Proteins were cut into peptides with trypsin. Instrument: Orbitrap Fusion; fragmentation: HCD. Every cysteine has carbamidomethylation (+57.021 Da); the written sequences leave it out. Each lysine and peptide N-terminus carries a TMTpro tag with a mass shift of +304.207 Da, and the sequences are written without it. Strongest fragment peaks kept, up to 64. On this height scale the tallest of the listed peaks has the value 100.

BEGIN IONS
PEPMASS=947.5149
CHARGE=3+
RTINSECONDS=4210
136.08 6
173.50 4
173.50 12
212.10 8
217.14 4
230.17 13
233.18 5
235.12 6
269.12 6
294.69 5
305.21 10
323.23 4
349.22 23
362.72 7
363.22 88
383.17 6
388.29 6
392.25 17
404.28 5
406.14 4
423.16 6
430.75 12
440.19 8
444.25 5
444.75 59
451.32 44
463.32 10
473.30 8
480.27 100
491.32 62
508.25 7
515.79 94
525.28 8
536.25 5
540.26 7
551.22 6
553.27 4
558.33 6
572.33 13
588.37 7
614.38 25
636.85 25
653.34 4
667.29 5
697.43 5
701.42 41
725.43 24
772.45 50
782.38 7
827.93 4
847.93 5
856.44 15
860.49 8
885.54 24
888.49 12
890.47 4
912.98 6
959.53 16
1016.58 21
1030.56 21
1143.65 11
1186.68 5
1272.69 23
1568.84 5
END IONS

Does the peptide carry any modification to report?
No, there is none to report.

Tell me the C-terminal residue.
Lysine, written K.

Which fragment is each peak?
{"451.32": "y1 +K", "614.38": "y2 +Y", "701.42": "y3 +S", "772.45": "y4 +A", "885.54": "y5 +I", "1016.58": "y6 +M", "1186.68": "y8 +GL", "1568.84": "y12", "392.25": "b1 +S", "491.32": "b2 +V", "588.37": "b3 +P", "725.43": "b4 +H", "363.22": "b4++", "888.49": "b5 +Y", "444.75": "b5++", "959.53": "b6 +A", "480.27": "b6++", "1030.56": "b7 +A", "515.79": "b7++", "1143.65": "b8 +I", "572.33": "b8++", "1272.69": "b9 +E", "636.85": "b9++", "827.93": "b13++", "856.44": "b14++ +G", "912.98": "b15++ +L", "473.30": "b2-H2O", "847.93": "b14-NH3++", "463.32": "a2", "697.43": "a4", "860.49": "a5", "212.10": "internal-PN", "235.12": "internal-PH", "269.12": "internal-PNG", "383.17": "internal-PNGN", "440.19": "internal-PNGNG", "540.26": "internal-PHYAA", "553.27": "internal-PNGNGL", "653.34": "internal-PHYAAI", "136.08": "immonium Y", "305.21": "whole tag"}

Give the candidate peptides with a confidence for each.
1. SVPHYAAIEPNGNGLMIASYK, confident